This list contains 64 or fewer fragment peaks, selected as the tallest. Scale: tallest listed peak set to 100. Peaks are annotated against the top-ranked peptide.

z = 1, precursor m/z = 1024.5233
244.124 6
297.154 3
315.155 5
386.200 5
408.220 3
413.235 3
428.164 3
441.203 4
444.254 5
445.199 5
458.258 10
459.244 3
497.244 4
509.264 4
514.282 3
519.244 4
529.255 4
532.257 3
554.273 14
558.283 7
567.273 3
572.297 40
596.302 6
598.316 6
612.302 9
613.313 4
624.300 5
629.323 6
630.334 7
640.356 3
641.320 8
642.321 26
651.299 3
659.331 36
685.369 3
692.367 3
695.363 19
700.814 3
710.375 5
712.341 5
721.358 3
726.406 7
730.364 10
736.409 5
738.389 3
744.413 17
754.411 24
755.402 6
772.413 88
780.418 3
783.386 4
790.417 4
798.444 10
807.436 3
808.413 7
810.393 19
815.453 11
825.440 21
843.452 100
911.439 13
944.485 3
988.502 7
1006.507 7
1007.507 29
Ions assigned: 843.452: b8, 772.413: b7, 572.297: b5, 659.331: b6, 754.411: b7-H2O, 825.440: b8-H2O, 695.363: y6, 810.393: y7, 744.413: a7, 911.439: y8, 815.453: a8, 458.258: b4, 641.320: b6-H2O, 1006.507: parent-H2O, 755.402: b7-H2O isotope, 244.124: int DK, 386.200: int NSLA, 445.199: int DKNS, 567.273: y5
Putative IDs:
  ITDKNSLAY (prob. 0.99)
Elemental formula: C45H73N11O16; Theoretical neutral mass: 1023.5237 Da; Matched intensity: 63%; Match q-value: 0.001; Species: Homo sapiens; Observed mass: 1023.516 Da; Residues the ladder does not order: none

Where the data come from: The sample comes from Homo sapiens. Conditions of this sample: material: pleural effusion cells; clinical group: epithelioid malignant pleural mesothelioma; extract: HLA class I peptides (W6/32 immunoprecipitation). Enzyme field: none; sample not digested. Note that the instrument was Bruker Daltonics timsTOF series.